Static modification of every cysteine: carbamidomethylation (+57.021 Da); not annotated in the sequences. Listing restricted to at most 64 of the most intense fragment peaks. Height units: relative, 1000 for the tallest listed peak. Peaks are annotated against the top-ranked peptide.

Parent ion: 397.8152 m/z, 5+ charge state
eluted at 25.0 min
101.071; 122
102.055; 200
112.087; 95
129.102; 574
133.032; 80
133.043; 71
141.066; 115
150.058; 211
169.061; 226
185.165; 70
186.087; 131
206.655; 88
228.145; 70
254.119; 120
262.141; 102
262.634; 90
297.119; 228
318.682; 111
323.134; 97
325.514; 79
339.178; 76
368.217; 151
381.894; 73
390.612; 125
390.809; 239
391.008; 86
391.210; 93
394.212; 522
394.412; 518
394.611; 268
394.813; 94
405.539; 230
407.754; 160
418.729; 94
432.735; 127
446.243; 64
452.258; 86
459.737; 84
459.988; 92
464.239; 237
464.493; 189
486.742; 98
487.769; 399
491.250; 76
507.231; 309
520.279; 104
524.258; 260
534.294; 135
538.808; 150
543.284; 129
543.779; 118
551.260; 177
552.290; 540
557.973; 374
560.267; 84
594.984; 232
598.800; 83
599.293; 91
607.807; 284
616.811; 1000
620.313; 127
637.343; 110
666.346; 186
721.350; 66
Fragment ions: 616.81 -> y10++, 552.29 -> y9++, 394.21 -> p-H2O^5, 394.41 -> p-NH3^5, 487.77 -> y8++, 557.97 -> y14+++, 607.81 -> y10-H2O++, 394.61 -> p-NH3^5 iso1, 524.26 -> b5-NH3, 297.12 -> b3-NH3, 169.06 -> b2-NH3, 102.06 -> imm E, 666.35 -> y11++, 407.75 -> y7++, 368.22 -> b7-H2O++, 534.29 -> y13+++, 186.09 -> b2, 543.28 -> y9-H2O++, 432.74 -> b8-H2O++, 101.07 -> a1, 543.78 -> y9-NH3++, 318.68 -> b6-H2O++, 637.34 -> b6-NH3, 262.14 -> b5-H2O++, 112.09 -> imm R-NH3, 394.81 -> p-NH3^5 iso2, 262.63 -> b5-NH3++, 325.51 -> y8+++, 133.04 -> imm C(cam), 228.15 -> internal-AR
Proposed sequence: QGQARLVEECNGRRAKL (confident)
PTMs: only the fixed ones
Molecular formula: C80H141N31O26S
Monoisotopic mass: 1984.0385 Da
Share of listed intensity explained: 59%
Bonds covered: 8 of 16
Species: Homo sapiens
Residues the ladder does not order: Q1-G2, R5-L6, N11-L17

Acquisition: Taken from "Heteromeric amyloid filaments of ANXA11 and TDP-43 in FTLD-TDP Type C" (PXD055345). This sample is of Homo sapiens origin. Sample conditions: material: prefrontal cortex, sarkosyl-insoluble filament extract; clinical group: FTLD-TDP type C; extract: sarkosyl-insoluble, chymotrypsin digest; fraction: 3. The proteins were cleaved with chymotrypsin. Instrument: Q Exactive Plus, HCD.